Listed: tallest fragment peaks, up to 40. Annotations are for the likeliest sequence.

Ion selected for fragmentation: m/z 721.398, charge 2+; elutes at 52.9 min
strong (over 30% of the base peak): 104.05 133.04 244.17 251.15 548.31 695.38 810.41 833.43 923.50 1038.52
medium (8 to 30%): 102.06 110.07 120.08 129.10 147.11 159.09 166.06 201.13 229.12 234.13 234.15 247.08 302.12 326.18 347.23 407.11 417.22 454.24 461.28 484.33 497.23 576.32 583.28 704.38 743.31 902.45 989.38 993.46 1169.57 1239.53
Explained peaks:
* 147.11 = y1
* 244.17 = y2
* 302.12 = b2
* 159.09 = Imm-W
Top hit: WDVQNEVITIPK
How sure: 90%
Other contenders: nothing close
Calculated mass: 1440.7613 Da
Matched intensity: 9%
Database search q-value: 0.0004
From protein: Aldo/keto reductase (pgoN, A0A1D2LJN4)

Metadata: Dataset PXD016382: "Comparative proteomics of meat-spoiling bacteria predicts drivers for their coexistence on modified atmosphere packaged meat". Recorded for this sample: material: bacterial cells; medium: meat simulation medium; time: exponential growth phase. Protease for the digest: trypsin. Note that the data were acquired on Q Exactive HF-X with HCD fragmentation.